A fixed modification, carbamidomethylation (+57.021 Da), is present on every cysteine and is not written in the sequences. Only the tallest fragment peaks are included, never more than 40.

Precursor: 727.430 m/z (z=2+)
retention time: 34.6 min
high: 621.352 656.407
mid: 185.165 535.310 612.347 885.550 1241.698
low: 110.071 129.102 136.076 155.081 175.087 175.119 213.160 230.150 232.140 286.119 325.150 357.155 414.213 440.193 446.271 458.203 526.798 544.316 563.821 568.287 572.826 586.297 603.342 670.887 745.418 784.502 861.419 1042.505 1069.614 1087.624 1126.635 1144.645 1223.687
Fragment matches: 175.119 = y1+, 232.140 = y2+, 446.271 = y4+, 656.407 = y6+, 784.502 = y7+, 885.550 = y8+, 1087.624 = y9+, 544.316 = y9++, 1144.645 = y10+, 572.826 = y10++, 1241.698 = y11+, 621.352 = y11++, 670.887 = y12++, 213.160 = b2+, 1069.614 = y9-H2O+, 535.310 = y9-H2O++, 1126.635 = y10-H2O+, 563.821 = y10-H2O++, 1223.687 = y11-H2O+, 612.347 = y11-H2O++, 185.165 = a2+, 155.081 = internal-PG, 230.150 = internal-TK, 357.155 = internal-PGW(ox), 458.203 = internal-PGW(ox)T, 586.297 = internal-PGW(ox)TK
Candidates, best first:
  LVPGW(ox)TKPITIGR | 90%
Molecular formula: C68H112N18O17
Monoisotopic mass: 1452.8453 Da
Intensity explained: 89%
Backbone bonds with an ion: 10 of 12
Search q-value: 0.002
Protein: Isocitrate dehydrogenase [NADP], mitochondrial (IDH2, P48735)
Protein's organism: Homo sapiens
Measured neutral mass: 1452.845 Da
Residues whose order the peaks leave open: P8-I9, T10-I11

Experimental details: Source organism: Homo sapiens. The sample: material: right atrium biopsy; clinical group: mitral valve regurgitation; fraction: 7. The proteins underwent trypsin digestion. Note that the data were acquired on Q Exactive with HCD fragmentation.